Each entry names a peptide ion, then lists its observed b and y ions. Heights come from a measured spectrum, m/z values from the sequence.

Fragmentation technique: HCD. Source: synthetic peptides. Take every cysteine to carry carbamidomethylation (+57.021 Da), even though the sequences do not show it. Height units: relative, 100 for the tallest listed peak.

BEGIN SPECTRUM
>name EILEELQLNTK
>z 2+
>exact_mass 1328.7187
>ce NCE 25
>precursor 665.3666
     mass    RA [%] Annotation
-----------------------------
  147.113         5       y1+
  243.134       100       b2+
  248.160        14       y2+
  302.177         1      y5++
  356.218        15       b3+
  358.719         1      y6++
  362.203        28       y3+
  423.240         1      y7++
  475.287        33       y4+
  485.261        12       b4+
  487.761         4      y8++
  544.303        31      y9++
  600.845         2     y10++
  603.346        36       y5+
  614.303         9       b5+
  716.430        36       y6+
  727.387         4       b6+
  845.473        48       y7+
  855.446         3       b7+
  968.530         2       b8+
  974.515        49       y8+
 1082.573         1       b9+
 1087.599        48       y9+
 1183.620         1      b10+
 1200.683         1      y10+
END SPECTRUM

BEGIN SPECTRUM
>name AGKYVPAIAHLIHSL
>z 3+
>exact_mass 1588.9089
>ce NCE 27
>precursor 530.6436
     mass    RA [%] Annotation
-----------------------------
  110.071        24 immonium H
  129.066         3       b2+
  132.102        12       y1+
  219.134        35       y2+
  235.142        14      y4++
  257.161        11       b3+
  308.676         6      b6++
  344.195         3      b7++
  356.193        17       y3+
  360.214        20      y6++
  395.732        18      y7++
  400.737         4      b8++
  420.224        18       b4+
  436.255         2      b9++
  452.274         8      y8++
  469.277        13       y4+
  504.785        16     b10++
  519.293        32       b5+
  536.319       100     y10++
  561.327        17     b11++
  582.361        15       y5+
  585.853        26     y11++
  617.869        17     b12++
  667.385        25     y12++
  686.398        26     b13++
  687.382        37       b7+
  719.420        23       y6+
  731.432         4     y13++
  759.943         2     y14++
  790.457        19       y7+
  800.466         9       b8+
  871.504        13       b9+
  903.541         6       y8+
  974.578         3       y9+
 1071.631        13      y10+
 1234.731         2      b12+
END SPECTRUM

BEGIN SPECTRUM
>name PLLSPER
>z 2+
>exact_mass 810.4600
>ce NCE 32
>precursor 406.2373
     mass    RA [%] Annotation
-----------------------------
  175.119        19       y1+
  211.144        35       b2+
  324.228         4       b3+
  401.214        14       y3+
  488.246        38       y4+
  601.330       100       y5+
  714.414        49       y6+
END SPECTRUM

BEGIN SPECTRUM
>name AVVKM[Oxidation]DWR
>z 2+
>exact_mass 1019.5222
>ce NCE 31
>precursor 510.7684
     mass    RA [%] Annotation
-----------------------------
  171.113        29       b2+
  175.119         6       y1+
  270.181         4       b3+
  361.198       100       y2+
  376.181        15      y5++
  398.276         1       b4+
  425.716        24      y6++
  475.250         4      y7++
  476.225         6       y3+
  545.312         1       b5+
  623.261        20       y4+
  660.339        16       b6+
  751.356        22       y5+
  850.424        21       y6+
  949.492         1       y7+
END SPECTRUM

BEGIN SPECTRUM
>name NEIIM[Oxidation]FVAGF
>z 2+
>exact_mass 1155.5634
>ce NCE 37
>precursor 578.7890
     mass    RA [%] Annotation
-----------------------------
  166.086       100       y1+
  223.108        53       y2+
  244.093        24       b2+
  294.145         7       y3+
  357.177        28       b3+
  470.261        13       b4+
  617.296        11       b5+
  764.365         5       b6+
END SPECTRUM

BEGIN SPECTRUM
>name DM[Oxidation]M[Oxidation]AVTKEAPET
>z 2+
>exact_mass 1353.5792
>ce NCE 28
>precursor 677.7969
     mass    RA [%] Annotation
-----------------------------
  120.066         7       y1+
  249.108         3       y2+
  263.070        28       b2+
  346.161       100       y3+
  405.180         1      b7++
  410.105        24       b3+
  417.198         9       y4+
  469.702         4      b8++
  481.142        32       b4+
  505.220         8      b9++
  546.241         1       y5+
  546.766         4     y10++
  553.746         7     b10++
  580.211        20       b5+
  618.268         6     b11++
  620.283         3     y11++
  674.336         9       y6+
  681.258         6       b6+
  775.383        29       y7+
  809.353         1       b7+
  874.452        16       y8+
  938.396         7       b8+
 1009.433        46       b9+
 1092.524        10      y10+
 1235.528         2      b11+
END SPECTRUM

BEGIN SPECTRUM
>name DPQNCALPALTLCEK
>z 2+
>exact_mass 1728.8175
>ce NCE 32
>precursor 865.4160
     mass    RA [%] Annotation
-----------------------------
  147.113         2       y1+
  213.087         4       b2+
  276.155         3       y2+
  341.146         9       b3+
  436.186        23       y3+
  455.188        11       b4+
  466.250         1      y8++
  549.270        13       y4+
  615.219         8       b5+
  638.325         2     y11++
  650.318        20       y5+
  686.256        11       b6+
  763.402        10       y6+
  799.340        12       b7+
  807.903         2     y14++
  834.439         5       y7+
  931.492       100       y8+
  967.430         1       b9+
 1044.576        19       y9+
 1080.514         1      b10+
 1115.613        15      y10+
 1275.644        12      y11+
 1389.687        12      y12+
 1517.745         2      y13+
END SPECTRUM

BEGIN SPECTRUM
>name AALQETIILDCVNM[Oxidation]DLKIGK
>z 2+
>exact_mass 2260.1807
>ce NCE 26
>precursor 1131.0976
     mass    RA [%] Annotation
-----------------------------
  204.134        50       y2+
  317.218        55       y3+
  445.313        23       y4+
  513.267        21       b5+
  558.397        38       y5+
  614.314        20       b6+
  727.398        82       b7+
  840.483        53       b8+
  934.503        53       y8+
 1003.518        24     y17++
 1029.534        15     b18++
 1033.571        75       y9+
 1068.594        22      b10+
 1193.602        57      y10+
 1308.629       100      y11+
 1421.713        78      y12+
 1534.797        51      y13+
END SPECTRUM

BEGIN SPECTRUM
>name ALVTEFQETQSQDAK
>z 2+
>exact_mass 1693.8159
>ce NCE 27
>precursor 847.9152
     mass    RA [%] Annotation
-----------------------------
  147.113        22       y1+
  185.128        73       b2+
  218.150        14       y2+
  284.197        42       b3+
  333.177        18       y3+
  385.245        24       b4+
  461.235        10       y4+
  514.287        18       b5+
  548.267        43       y5+
  591.275        15     y10++
  661.356        15       b6+
  676.326        22       y6+
  755.855        17     y13++
  777.374        42       y7+
  906.416        57       y8+
 1034.475        71       y9+
 1181.543       100      y10+
 1310.586        37      y11+
 1411.634        72      y12+
 1510.702        17      y13+
END SPECTRUM

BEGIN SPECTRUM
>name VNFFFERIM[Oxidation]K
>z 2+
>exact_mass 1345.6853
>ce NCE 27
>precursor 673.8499
     mass    RA [%] Annotation
-----------------------------
  147.113        11       y1+
  214.119       100       b2+
  294.148        16       y2+
  361.187        50       b3+
  407.232         6       y3+
  420.226         2      y6++
  470.737         2      b7++
  493.760         9      y7++
  508.255         6       b4+
  527.279         2      b8++
  563.333        17       y4+
  567.294        64      y8++
  600.797         4      b9++
  624.316        60      y9++
  692.376        25       y5+
  784.366         1       b6+
  839.444        57       y6+
  940.468         7       b7+
  986.513        52       y7+
 1053.552         9       b8+
 1133.581        36       y8+
 1200.587         6       b9+
 1247.624         5       y9+
END SPECTRUM